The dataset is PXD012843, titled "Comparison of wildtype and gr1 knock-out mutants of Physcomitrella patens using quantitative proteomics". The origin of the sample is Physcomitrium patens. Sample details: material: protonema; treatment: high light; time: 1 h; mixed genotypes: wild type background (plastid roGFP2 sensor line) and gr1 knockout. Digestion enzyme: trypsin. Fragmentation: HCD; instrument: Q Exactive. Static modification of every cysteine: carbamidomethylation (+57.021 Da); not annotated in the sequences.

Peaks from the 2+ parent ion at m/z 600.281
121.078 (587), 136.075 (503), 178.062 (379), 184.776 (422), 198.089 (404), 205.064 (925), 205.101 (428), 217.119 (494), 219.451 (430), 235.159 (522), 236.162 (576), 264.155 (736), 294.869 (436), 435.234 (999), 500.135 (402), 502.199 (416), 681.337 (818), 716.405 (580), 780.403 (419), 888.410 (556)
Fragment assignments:
ion	m/z
y3 +PYR	435.234
y5 +M(ox)V	681.337
y6 +V	780.403
b2 +M(ox)G	205.064
y6-CH4SO	716.405
b5-NH3	502.199
Imm-Y	136.075
Proposed peptides:
1) M(ox)GSQVM(ox)VPYR (0.90)
PTMs: oxidation on M1 and oxidation on M6
Elemental formula: C50H82N14O16S2
Intensity explained: 42%
Observed mass: 1198.547 Da